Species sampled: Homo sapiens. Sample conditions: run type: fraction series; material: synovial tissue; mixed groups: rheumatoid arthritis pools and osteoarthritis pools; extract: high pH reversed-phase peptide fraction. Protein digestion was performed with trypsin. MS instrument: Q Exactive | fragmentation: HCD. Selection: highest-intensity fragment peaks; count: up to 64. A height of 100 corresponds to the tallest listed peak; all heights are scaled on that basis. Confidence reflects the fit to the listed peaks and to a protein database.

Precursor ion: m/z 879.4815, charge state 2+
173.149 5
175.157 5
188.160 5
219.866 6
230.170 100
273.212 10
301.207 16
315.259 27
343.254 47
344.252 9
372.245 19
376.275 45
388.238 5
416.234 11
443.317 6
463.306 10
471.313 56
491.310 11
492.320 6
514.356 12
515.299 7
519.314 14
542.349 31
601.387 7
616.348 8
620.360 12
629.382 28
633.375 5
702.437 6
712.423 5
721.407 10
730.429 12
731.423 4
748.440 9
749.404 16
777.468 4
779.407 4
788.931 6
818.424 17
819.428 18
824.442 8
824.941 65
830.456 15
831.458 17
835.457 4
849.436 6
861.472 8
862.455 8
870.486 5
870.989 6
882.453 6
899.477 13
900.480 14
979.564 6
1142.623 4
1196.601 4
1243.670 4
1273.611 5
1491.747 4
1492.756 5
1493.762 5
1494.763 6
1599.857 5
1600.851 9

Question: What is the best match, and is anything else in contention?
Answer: [TMT6plex]-GEVTYTTSQVSK[TMT6plex]
Confidence in the match: 90%
Other contenders: none close

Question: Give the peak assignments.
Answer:
230.170 tag ion
376.275 y1
388.238 a2
416.234 b2
463.306 y2
515.299 b3
616.348 b4
777.468 y5
779.407 b5
862.455 b6-H2O
870.486 prec-H2O++
870.989 prec-H2O++ 13C
979.564 y7
1142.623 y8
1196.601 b9
1243.670 y9